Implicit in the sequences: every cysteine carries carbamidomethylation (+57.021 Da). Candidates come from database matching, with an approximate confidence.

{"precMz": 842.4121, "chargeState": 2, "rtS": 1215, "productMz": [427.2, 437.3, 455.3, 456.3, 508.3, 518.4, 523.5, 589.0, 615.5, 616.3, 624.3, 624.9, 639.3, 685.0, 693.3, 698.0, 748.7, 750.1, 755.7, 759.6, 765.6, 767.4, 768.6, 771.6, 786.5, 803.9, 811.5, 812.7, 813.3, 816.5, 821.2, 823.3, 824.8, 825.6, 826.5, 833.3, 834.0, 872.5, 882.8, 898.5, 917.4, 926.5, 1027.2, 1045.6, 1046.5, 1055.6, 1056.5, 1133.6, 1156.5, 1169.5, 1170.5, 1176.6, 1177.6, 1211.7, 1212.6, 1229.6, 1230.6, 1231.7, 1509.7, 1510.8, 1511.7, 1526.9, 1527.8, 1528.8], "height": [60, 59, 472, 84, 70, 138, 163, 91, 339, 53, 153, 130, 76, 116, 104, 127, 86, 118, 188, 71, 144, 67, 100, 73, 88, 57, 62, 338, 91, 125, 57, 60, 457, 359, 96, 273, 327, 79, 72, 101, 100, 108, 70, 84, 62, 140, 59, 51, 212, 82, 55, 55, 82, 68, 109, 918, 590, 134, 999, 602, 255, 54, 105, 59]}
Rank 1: GIQRPPHMQMAFDR
Confidence in the match: high
Modified residues: none
Precursor mass error: -2.2 ppm
Bonds covered: 9 of 13
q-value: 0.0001
Taxon: Trypanosoma brucei
Stretches of unproven order: G1-Q3, A11-F12
Annotation: 427.2 a4; 455.3 b4; 456.3 b4 isotope; 508.3 y4; 518.4 y8++; 523.5 b9++; 589.0 b10++; 615.5 y10++; 639.3 y5; 693.3 y11++; 698.0 b12++; 767.4 y6; 786.5 b7; 833.3 precursor-H2O++; 898.5 y7; 917.4 b8; 1045.6 b9; 1046.5 b9 isotope; 1176.6 b10; 1211.7 y10-H2O; 1212.6 y10-NH3; 1229.6 y10; 1230.6 y10 isotope; 1509.7 b13; 1510.8 b13 isotope

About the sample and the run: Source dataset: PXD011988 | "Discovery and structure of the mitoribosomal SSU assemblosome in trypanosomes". The analysed material came from Trypanosoma brucei brucei TREU927. Experimental condition: strain: TREU927; material: affinity-purified mitoribosomal small subunit assembly intermediate. Digest: trypsin. Instrument used: LTQ Orbitrap Elite. The fragment scans are low resolution (about ±0.5 m/z).